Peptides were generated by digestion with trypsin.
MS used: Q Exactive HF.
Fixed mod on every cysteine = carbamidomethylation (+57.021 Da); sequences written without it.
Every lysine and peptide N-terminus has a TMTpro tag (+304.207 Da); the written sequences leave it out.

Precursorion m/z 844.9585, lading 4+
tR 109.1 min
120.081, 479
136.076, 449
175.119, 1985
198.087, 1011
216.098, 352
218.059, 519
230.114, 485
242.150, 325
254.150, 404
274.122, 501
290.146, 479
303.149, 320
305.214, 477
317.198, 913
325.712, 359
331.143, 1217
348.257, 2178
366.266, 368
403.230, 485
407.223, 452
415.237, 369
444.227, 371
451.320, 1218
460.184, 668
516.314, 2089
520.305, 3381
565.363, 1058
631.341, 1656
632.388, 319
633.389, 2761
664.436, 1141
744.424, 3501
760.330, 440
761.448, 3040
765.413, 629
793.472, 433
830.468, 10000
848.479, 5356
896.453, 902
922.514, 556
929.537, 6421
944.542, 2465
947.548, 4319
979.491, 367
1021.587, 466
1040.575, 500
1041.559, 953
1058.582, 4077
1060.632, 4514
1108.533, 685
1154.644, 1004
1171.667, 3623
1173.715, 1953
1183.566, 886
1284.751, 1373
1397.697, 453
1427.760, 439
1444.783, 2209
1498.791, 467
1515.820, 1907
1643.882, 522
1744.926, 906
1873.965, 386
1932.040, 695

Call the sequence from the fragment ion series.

The 4+ precursor at m/z 844.9585 corresponds to a neutral mass of 3375.805 Da.

y series, read from the C-terminus, starting from water plus a proton (19.018):
y1 175.119: +156.101 = R
y2 290.146: +115.027 = D
y3 403.230: +113.084 = L/I
y4 516.314: +113.084 = L/I
y5 631.341: +115.027 = D
y6 744.424: +113.083 = L/I
y8 944.542: +200.118 = a gap (could be L/I + S, or T + V, in either order)
y9 1058.582: +114.040 = N
y10 1171.667: +113.085 = L/I
y11 1284.751: +113.084 = L/I
y12 1444.783: +160.032 = C(+57.02)
y13 1515.820: +71.037 = A
y14 1643.882: +128.062 = Q
y15 1744.926: +101.044 = T
y16 1873.965: +129.039 = E
What remains between the final y ion and the whole peptide (MH+)? 1502.85 = an unresolved gap

b ladder, read from the N-terminal end, beginning with a proton (1.007):
b2 520.305: +519.298 = a gap (could be N + T, or Q + S, after taking off the terminal +304.21, in either order)
b3 633.389: +113.084 = L/I
b4 761.448: +128.059 = Q
b5 848.479: +87.031 = S
b6 947.548: +99.069 = V
b7 1060.632: +113.084 = L/I
b8 1173.715: +113.083 = L/I

The complement of y 1873.965 lies 330.14 from b 1173.715: an unresolved gap

These steps get as far as [519.298 Da]LQSVLL[330.14 Da]ETQACLLN[200.118 Da]LDLLDR, leaving the gaps open. L is written for L/I.

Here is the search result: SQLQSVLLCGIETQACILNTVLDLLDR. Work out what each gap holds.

- (tmtpro)-SQ: calculated 519.298, observed 519.298
- C(cam)GI: calculated 330.136, observed 330.14
- TV: calculated 200.116, observed 200.118
Calculated mass 3375.807 Da; observed 3375.805 Da.

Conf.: near certain, 99%
Fragment ions: 175.12 y(1)+, 198.09 int. QS-H2O, 216.10 int. QS, 218.06 int. CG, 230.11 int. TQ, 242.15 int. QL, 274.12 int. LC, 290.15 y(2)+, 305.21 cleaved tag, 331.14 int. LCG, 403.23 y(3)+, 444.23 int. LLCG, 460.18 int. CGIE, 516.31 y(4)+, 520.31 b(2)+, 631.34 y(5)+, 633.39 b(3)+, 744.42 y(6)+, 761.45 b(4)+, 830.47 b(5)-H2O+, 848.48 b(5)+, 929.54 b(6)-H2O+, 944.54 y(8)+, 947.55 b(6)+, 1040.58 y(9)-H2O+, 1041.56 y(9)-NH3+, 1058.58 y(9)+, 1060.63 b(7)+, 1154.64 y(10)-NH3+, 1171.67 y(10)+, 1173.72 b(8)+, 1284.75 y(11)+, 1427.76 y(12)-NH3+, 1444.78 y(12)+, 1498.79 y(13)-NH3+, 1515.82 y(13)+, 1643.88 y(14)+, 1744.93 y(15)+, 1873.97 y(16)+